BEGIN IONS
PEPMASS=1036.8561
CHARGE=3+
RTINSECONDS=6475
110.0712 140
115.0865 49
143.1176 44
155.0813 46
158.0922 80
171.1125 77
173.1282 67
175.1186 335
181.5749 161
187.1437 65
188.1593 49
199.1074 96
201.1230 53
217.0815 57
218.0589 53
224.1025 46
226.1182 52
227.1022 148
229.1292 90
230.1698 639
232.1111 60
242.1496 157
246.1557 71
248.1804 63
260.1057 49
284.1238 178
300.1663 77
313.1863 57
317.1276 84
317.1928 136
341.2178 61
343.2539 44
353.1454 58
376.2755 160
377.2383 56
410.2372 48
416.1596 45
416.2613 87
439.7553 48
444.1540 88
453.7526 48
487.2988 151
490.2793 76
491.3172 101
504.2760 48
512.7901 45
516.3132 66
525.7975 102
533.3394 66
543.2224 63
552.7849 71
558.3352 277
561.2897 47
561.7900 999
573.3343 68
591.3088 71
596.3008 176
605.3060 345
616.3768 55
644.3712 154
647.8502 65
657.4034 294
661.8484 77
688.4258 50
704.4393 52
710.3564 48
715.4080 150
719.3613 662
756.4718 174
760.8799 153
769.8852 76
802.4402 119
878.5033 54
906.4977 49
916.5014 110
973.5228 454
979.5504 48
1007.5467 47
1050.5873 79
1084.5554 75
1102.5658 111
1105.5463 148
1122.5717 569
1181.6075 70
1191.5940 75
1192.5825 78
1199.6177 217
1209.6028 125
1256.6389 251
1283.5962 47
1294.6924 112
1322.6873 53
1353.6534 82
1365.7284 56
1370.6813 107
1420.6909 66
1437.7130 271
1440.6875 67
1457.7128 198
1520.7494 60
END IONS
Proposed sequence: (+229.16)-FRGAASSTDSLDTLSNGPEGC(+57.02)VVAAVAAR (prob. 99%)
Modified residues: a TMT 6/10/11-plex tag on the N-terminus and carbamidomethylation on C21
Calculated mass: 3107.5509 Da
Error: -1.4 ppm
Explained intensity: 86%
Protein: Neurofilament heavy polypeptide (Nefh, P19246)
Residues: 65-93
Species: Mus musculus
Observed mass: 3107.546 Da
Residues whose order the peaks leave open: G3-S6
Peak identities: 143.1176: int VA-CO | 155.0813: int GP | 158.0922: y1-NH3 | 171.1125: int VA | 173.1282: int SL-CO | 175.1186: y1 | 199.1074: int PE-CO | 201.1230: int SL | 217.0815: int TD | 218.0589: int GC(+57.02) | 227.1022: int PE | 229.1292: y2-NH3 | 230.1698: cleaved tag | 232.1111: int C(+57.02)V-CO | 242.1496: int VAA | 246.1557: y2 | 260.1057: int C(+57.02)V | 284.1238: int GPE | 300.1663: y3-NH3 | 313.1863: int AAVA | 317.1276: int GC(+57.02)V | 317.1928: y3 | 341.2178: int VVAA | 377.2383: b1 | 410.2372: b6²⁺ | 416.2613: y4 | 444.1540: int PEGC(+57.02) | 453.7526: b7²⁺ | 487.2988: y5 | 504.2760: b8²⁺ | 516.3132: b2-NH3 | 533.3394: b2 | 543.2224: int PEGC(+57.02)V | 552.7849: b9-H2O²⁺ | 558.3352: y6 | 561.7900: b9²⁺ | 573.3343: b3-NH3 | 591.3088: y12-H2O²⁺ | 596.3008: b10-H2O²⁺ | 605.3060: b10²⁺ | 644.3712: b4-NH3 | 657.4034: y7 | 661.8484: b11²⁺ | 710.3564: b12-H2O²⁺ | 715.4080: b5-NH3 | 719.3613: b12²⁺ | 756.4718: y8 | 760.8799: b13-H2O²⁺ | 769.8852: b13²⁺ | 802.4402: b6-NH3 | 878.5033: a7 | 906.4977: b7 | 916.5014: y9 | 973.5228: y10 | 979.5504: a8 | 1007.5467: b8 | 1084.5554: y11-H2O | 1102.5658: y11 | 1105.5463: b9-NH3 | 1122.5717: b9 | 1181.6075: y12-H2O | 1191.5940: b10-H2O | 1192.5825: b10-NH3 | 1199.6177: y12 | 1209.6028: b10 | 1256.6389: y13 | 1294.6924: a11 | 1322.6873: b11 | 1353.6534: y14-NH3 | 1370.6813: y14 | 1420.6909: b12-NH3 | 1437.7130: b12 | 1440.6875: y15-NH3 | 1457.7128: y15 | 1520.7494: b13-H2O

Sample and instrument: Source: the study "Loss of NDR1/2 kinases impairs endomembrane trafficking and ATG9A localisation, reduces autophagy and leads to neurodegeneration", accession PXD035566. The specimen is from Mus musculus. Peptides were generated by digestion with trypsin. Peptides were fragmented with HCD and the spectra were recorded on Orbitrap Eclipse.